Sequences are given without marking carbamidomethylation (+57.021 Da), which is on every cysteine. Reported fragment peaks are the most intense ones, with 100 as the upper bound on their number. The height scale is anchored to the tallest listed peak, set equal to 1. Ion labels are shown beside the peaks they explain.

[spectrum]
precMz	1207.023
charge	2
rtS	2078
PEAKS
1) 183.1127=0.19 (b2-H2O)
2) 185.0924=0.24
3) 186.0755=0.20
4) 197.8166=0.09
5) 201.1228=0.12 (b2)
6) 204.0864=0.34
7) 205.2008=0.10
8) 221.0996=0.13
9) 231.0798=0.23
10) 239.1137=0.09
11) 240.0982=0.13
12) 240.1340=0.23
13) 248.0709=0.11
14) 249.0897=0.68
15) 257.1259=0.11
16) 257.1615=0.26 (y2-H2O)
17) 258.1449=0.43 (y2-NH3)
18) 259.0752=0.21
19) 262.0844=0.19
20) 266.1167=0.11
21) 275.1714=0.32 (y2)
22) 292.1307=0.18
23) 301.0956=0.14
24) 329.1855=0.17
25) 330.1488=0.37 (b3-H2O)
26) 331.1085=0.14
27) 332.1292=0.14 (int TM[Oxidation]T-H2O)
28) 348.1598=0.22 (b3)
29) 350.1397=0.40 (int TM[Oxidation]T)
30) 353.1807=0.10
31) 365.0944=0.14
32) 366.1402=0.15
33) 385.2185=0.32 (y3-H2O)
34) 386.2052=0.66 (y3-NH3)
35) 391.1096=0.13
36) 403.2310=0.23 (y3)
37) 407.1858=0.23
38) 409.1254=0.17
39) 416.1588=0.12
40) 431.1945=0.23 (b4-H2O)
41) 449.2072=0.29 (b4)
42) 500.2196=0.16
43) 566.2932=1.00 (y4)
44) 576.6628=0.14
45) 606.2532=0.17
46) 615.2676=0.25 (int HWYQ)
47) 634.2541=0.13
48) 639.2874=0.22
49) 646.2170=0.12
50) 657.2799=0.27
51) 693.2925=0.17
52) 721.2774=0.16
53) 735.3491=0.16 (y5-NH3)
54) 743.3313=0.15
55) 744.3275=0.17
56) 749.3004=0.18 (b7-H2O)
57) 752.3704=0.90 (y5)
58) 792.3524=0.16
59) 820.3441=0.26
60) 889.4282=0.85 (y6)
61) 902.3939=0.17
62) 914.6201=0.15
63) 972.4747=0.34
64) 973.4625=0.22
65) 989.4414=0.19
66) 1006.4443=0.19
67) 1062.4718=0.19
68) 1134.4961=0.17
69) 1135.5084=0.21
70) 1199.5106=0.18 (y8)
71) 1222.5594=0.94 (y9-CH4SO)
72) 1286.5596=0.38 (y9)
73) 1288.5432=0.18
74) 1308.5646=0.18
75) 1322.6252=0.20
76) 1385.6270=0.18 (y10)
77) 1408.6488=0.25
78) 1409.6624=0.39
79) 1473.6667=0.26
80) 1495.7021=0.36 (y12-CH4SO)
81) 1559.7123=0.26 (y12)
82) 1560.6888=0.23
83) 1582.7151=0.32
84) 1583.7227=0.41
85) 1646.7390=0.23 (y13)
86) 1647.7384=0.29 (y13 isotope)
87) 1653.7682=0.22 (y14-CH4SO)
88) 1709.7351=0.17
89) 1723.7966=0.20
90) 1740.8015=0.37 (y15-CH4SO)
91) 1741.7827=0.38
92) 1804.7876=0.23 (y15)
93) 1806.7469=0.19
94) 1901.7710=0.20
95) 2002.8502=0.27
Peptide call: VTM[Oxidation]TCSASSSVSYM[Oxidation]HWYQQK - confident
Modified residues: oxidation on M3 and oxidation on M14; Molecular formula: C102H153N27O35S3; Calculated mass: 2412.0185 Da; Share of listed intensity explained: 47%; Bonds covered: 14 of 19; Order not shown by the fragments: V1-T2, S6-A7, Y13-M14, Q19-K20

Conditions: Proteolysis was carried out with trypsin. MS2 spectra: HCD, acquired on Q Exactive.